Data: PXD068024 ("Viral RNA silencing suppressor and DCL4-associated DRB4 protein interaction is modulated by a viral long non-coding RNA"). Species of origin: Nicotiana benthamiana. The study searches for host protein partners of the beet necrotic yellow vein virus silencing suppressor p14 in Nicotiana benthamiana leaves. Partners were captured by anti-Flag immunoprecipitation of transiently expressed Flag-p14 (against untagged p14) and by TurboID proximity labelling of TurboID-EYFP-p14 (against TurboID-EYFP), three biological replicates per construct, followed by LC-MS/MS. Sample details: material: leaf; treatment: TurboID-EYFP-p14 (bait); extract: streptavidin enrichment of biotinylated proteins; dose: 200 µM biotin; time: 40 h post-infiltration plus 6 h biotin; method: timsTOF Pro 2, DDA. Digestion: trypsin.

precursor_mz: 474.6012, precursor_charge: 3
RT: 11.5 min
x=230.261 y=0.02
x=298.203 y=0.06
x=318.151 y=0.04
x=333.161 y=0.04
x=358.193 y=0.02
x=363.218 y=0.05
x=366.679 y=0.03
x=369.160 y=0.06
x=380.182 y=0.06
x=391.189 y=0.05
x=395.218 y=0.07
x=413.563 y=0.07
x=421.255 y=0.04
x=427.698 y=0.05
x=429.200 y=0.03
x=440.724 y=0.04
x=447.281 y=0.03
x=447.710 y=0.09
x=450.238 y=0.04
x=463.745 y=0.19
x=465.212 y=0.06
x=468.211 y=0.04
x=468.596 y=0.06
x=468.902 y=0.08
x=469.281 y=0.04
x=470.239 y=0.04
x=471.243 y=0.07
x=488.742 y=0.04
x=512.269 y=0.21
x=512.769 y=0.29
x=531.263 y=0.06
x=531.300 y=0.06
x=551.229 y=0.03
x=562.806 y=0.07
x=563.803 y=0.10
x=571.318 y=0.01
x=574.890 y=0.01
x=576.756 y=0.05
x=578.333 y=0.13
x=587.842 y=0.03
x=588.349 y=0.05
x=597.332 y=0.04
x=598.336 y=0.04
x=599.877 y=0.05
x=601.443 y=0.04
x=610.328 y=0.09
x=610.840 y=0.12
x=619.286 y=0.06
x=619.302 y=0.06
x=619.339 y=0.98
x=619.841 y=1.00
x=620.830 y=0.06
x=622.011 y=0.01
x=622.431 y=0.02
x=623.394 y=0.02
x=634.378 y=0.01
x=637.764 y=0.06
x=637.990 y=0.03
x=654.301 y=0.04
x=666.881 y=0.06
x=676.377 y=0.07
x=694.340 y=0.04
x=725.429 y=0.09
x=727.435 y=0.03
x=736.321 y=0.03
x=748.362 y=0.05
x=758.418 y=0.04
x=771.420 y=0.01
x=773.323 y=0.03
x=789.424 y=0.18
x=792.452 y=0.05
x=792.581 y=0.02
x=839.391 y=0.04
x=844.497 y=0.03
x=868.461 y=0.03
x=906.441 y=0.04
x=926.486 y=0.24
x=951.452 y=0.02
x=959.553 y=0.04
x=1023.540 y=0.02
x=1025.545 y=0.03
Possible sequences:
1. ALLTPHPM[+15.9949]KELR (fairly confident)
Modified residues: oxidation on M8
Mass error: -3.0 ppm
Backbone bonds with an ion: 5 of 11
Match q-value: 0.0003
Precursor neutral mass: 1420.782 Da
Stretches of unproven order: A1-L2, P7-R12
Interpreted peaks: 363.22 (y(6)-CH4SO^2), 395.22 (y(6)^2), 463.75 (y(7)^2), 468.60 (precursor-H2O^3), 512.27 (y(8)^2), 562.81 (y(9)^2), 610.33 (y(10)-H2O^2), 619.34 (y(10)^2), 619.84 (y(10)^2 13C), 666.88 (y(11)-H2O^2), 725.43 (y(6)-CH4SO), 771.42 (y(6)-H2O), 789.42 (y(6)), 926.49 (y(7)), 1023.54 (y(8))